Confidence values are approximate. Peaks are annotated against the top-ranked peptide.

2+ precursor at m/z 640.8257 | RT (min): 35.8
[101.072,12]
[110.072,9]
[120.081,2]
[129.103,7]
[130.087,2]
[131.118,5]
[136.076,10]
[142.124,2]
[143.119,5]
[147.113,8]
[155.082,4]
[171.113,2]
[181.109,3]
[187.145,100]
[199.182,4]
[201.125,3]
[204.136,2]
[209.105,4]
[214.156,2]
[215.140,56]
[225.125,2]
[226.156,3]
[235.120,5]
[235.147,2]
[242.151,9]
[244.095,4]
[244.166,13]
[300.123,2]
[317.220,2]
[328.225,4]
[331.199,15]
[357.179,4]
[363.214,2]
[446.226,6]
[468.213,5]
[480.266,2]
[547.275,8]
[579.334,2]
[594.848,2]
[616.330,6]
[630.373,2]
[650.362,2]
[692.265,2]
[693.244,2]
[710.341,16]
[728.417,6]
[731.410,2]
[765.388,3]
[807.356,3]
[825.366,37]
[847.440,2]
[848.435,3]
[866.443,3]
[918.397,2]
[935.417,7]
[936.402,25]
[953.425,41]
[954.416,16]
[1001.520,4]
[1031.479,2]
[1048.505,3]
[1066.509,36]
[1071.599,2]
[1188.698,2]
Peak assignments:
ion	m/z
y1	147.113
y2	244.166
y3	331.199
y4	446.226
y5	547.275
y6	710.341
y7	825.366
y8	953.425
y9	1066.509
b2	215.140
b3	328.225
y1-H2O	129.103
y1-NH3	130.087
y2-H2O	226.156
y7-H2O	807.356
y8-H2O	935.417
y8-NH3	936.402
y8-H2O++	468.213
y9-H2O	1048.505
a2	187.145
int QD	244.095
int IQD	357.179
Q immonium	101.072
Y immonium	136.076
Sequences that fit:
#1 TLIQDYTDSPK, 99%
Modifications: none
Chemical formula: C56H89N13O21
Calculated monoisotopic mass: 1279.6296 Da
Mass error: +5.7 ppm
Observed mass: 1279.637 Da
Likely co-fragmented peptide: AVAHTVADTLQPGLPHKPLPSDLGK, 4+, precursor 641.36. Ions: b2 171.113, y2 204.136, b3 242.151, y3 317.220, y6 616.330, b7 650.362, b8 765.388, b9 866.443

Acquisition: Sample origin: Saccharomyces cerevisiae. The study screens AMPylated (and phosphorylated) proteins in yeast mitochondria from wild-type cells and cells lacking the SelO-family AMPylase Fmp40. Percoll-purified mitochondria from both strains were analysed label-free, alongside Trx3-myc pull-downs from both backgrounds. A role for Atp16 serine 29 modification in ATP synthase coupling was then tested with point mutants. Experimental condition: material: mitochondria; genotype: fmp40 deletion; method: Orbitrap Exploris 480, DDA positive mode. Proteolysis: trypsin. Fragmentation method: HCD.